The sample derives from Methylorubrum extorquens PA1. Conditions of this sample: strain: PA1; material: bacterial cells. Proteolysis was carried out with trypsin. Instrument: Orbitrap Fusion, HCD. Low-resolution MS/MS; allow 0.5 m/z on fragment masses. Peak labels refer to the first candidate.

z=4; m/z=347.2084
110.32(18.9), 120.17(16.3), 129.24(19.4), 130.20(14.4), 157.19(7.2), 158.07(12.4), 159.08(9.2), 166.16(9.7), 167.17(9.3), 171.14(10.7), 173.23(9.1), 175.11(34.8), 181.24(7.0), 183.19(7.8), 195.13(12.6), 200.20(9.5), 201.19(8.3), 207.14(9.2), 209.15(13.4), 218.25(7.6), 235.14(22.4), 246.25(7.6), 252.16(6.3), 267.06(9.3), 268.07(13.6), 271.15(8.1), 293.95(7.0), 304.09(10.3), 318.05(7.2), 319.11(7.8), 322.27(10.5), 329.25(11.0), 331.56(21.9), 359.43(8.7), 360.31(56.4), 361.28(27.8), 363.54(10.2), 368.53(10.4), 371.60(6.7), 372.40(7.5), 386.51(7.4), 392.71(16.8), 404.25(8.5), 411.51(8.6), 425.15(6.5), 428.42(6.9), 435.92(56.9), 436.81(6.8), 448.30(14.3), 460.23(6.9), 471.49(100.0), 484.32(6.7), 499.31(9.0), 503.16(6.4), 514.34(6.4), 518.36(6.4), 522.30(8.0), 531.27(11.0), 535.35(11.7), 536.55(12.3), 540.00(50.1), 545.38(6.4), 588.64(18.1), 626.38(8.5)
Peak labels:
y_1 +R: 175.11
y_8(2+): 435.92
y_10(2+) +HA: 540.00
y_10(3+): 360.31
y_11(2+) +P: 588.64
y_1-NH3: 158.07
a_2: 183.19
y_9(2+) or b_10(2+): 471.49
y_5-NH3 or b_7-H2O: 626.38
Potential peptides: {"IPPHAGAVVVNRR": 0.99}
Explained intensity: 38%
Bonds covered: 4 of 12
Protein: Glycosyl transferase family 2 (TK0001_4407, A0A2N9AUK9)
Protein positions: 111-123
Taxon: Methylorubrum extorquens
Precursor neutral mass: 1384.804 Da